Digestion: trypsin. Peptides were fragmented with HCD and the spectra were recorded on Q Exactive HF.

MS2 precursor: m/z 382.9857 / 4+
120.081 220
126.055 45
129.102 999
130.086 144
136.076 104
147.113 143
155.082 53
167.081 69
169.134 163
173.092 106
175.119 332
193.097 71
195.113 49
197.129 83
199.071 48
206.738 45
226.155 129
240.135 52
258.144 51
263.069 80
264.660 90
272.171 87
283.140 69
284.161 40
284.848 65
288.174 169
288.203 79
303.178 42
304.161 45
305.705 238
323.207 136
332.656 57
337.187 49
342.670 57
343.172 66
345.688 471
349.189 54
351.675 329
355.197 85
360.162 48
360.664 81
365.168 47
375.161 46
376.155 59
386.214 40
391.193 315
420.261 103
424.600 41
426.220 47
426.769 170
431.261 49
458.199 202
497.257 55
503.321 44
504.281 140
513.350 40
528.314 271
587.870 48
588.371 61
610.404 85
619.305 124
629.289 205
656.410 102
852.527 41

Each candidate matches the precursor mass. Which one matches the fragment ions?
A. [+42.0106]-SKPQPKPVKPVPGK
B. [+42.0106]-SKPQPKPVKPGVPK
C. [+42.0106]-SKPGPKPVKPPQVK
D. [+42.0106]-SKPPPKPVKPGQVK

D

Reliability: almost certain
Annotated peaks: 129.102 is y1-H2O, 528.314 is y5, 426.769 is y8(2+), 130.086 is y1-NH3, 147.113 is y1, 656.410 is y6, 264.660 is y5(2+), 355.197 is b3, 284.848 is y8(3+), 588.371 is y11(2+) M+1, 240.135 is b2-H2O, 258.144 is b2, 431.261 is y4, 337.187 is b3-H2O, 587.870 is y11(2+), 852.527 is y8, 424.600 is y12(3+)